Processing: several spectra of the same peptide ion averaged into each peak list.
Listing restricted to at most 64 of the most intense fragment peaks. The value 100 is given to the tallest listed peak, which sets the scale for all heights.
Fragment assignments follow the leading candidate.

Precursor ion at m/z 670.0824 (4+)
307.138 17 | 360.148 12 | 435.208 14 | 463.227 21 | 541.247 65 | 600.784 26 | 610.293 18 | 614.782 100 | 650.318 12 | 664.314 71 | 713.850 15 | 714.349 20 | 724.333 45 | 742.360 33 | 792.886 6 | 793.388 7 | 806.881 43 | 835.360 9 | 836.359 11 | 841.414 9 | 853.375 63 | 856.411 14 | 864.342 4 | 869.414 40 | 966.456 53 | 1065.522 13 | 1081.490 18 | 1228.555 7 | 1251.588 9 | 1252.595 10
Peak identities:
  307.138 y2
  360.148 int PDF
  435.208 b7(2+)
  463.227 y4
  541.247 b9(2+)
  610.293 y5
  614.782 b10(2+)
  664.314 b11(2+)
  713.850 b12(2+)
  714.349 b12(2+) 13C
  724.333 y6
  742.360 b13(2+)
  806.881 b14(2+)
  835.360 y7-18
  836.359 y7-17
  841.414 a7
  853.375 y7
  856.411 b15(2+)
  869.414 b7
  966.456 b8
  1065.522 y9
  1081.490 b9
  1228.555 b10
  1251.588 y11
  1252.595 y11 13C
Interpretation: HERPSYVPDFVVGEVLENFGVC(cam)K [99%]
PTMs: carbamidomethylation on C22
Matched intensity: 93%
Backbone bonds with an ion: 14 of 22
Residues whose order the peaks leave open: H1-V7, G20-V21, C22-K23

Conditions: Biological source: Zea mays. Peptides were fragmented with CID.